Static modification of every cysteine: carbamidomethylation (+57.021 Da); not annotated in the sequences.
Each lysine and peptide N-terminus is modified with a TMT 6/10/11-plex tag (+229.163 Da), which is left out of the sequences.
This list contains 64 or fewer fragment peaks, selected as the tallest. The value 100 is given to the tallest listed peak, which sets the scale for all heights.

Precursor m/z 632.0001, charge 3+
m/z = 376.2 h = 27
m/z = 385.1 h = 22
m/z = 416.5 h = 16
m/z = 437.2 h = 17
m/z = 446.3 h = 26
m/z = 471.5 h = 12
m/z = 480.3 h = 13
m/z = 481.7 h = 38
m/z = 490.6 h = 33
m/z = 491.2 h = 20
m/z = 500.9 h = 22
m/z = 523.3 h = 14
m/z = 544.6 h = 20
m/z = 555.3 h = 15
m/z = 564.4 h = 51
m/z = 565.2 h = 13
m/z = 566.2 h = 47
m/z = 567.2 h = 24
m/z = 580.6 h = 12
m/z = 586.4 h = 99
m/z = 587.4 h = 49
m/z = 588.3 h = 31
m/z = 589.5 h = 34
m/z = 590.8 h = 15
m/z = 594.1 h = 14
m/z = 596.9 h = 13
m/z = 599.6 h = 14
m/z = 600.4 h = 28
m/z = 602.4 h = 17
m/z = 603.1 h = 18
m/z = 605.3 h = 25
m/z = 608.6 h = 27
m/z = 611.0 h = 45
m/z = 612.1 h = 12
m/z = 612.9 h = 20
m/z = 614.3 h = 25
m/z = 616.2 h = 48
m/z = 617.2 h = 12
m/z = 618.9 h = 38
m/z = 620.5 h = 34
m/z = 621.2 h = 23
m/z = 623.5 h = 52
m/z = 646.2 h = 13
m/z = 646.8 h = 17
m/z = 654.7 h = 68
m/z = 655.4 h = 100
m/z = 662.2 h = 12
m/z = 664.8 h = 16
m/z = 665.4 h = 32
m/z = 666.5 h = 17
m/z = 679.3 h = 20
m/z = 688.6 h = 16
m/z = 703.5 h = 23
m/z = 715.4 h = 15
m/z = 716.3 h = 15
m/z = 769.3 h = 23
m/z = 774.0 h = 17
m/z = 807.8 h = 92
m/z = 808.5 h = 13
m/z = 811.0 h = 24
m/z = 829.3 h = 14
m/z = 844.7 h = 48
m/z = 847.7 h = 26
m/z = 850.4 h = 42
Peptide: AGLNCSTEN(+0.98)MPIK (75%) or AGLN(+0.98)CSTENMPIK (10%)
Too few site-determining ions to place the modification firmly.
Species: Homo sapiens
What each peak is (first sequence): 586.4 is y3 | 654.7 is b10++ | 587.4 is y3 13C | 481.7 is y6++ | 589.5 is b9++ | 376.2 is y1 | 703.5 is b11++ or y10-H2O++ | 471.5 is b3 or y2-H2O

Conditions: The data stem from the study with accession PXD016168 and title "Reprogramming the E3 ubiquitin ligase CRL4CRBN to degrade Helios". Origin (species): Homo sapiens. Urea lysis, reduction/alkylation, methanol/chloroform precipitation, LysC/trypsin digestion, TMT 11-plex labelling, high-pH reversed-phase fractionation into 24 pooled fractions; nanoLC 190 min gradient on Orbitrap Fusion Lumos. Sample details: run type: fraction series; strain: Jurkat; material: cells; health: T-cell acute lymphoblastic leukemia cell line; time: 4 hours; tmt channels: vehicle (DMSO) x3, ALV1 1 µM, ALV2 1 µM; fraction: 1. Cleavage enzyme: trypsin. Spectra were recorded on Orbitrap Fusion Lumos using CID fragmentation. Fragment tolerance: 0.5 m/z.